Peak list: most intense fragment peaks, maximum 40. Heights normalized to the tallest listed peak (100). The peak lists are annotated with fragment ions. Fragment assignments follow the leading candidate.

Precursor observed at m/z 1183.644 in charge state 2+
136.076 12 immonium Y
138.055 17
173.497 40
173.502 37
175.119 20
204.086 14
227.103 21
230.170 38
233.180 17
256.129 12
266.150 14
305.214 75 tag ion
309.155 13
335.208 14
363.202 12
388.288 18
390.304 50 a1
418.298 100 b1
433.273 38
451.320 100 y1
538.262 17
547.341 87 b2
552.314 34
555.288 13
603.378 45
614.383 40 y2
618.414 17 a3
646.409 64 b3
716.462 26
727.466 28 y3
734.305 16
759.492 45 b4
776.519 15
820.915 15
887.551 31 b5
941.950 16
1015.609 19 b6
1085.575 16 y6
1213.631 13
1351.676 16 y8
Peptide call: (+304.21)-IEVLQQHENEDIYK(+304.21), probability 99%
Elemental formula: C93[13C]14H170N22[15N]4O33; Monoisotopic mass: 2365.2775 Da; Matched intensity: 57%; Backbone bonds with an ion: 10 of 13; From protein: Importin subunit alpha (Kpna3, Q56R18); Position in protein: 462-475; Protein's organism: Rattus norvegicus

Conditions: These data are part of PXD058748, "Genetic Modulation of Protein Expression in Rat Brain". The sample comes from Rattus norvegicus. The peptides result from digestion with trypsin. Acquisition details: instrument Orbitrap Fusion, fragmentation HCD.